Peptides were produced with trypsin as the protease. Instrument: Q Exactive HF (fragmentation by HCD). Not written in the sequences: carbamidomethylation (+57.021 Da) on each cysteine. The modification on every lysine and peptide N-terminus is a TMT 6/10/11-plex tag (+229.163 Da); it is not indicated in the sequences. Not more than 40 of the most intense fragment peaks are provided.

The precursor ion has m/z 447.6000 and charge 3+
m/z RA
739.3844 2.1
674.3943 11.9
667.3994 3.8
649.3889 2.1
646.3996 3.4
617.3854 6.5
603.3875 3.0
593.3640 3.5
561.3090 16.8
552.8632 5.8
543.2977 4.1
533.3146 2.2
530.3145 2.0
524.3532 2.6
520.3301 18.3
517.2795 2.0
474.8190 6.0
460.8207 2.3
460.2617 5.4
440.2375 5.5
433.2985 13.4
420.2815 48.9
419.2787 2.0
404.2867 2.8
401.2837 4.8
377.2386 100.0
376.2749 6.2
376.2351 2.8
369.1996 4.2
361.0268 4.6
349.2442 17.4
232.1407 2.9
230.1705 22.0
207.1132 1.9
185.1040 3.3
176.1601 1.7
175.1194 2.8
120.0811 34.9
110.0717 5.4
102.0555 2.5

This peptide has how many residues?
Its length is 8 residues.

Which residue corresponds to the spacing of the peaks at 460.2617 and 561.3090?
Observed 101.0473, residue mass 101.0477, matched to threonine (T).

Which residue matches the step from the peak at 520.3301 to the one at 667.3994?
Gap: 147.0693 | Match: phenylalanine (F) | Residue mass: 147.0684

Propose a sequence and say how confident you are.
1. TETLFSGK, firm

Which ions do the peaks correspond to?
ion	m/z
immonium E	102.0555
immonium F	120.0811
tag ion	230.1705
y1	376.2749
y2	433.2985
b2	460.2617
y3	520.3301
a3	533.3146
b3-18	543.2977
b3	561.3090
a4	646.3996
y4-18	649.3889
y4	667.3994
b4	674.3943

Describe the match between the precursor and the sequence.
Error in ppm: +2.1 (calculated m/z 447.5990).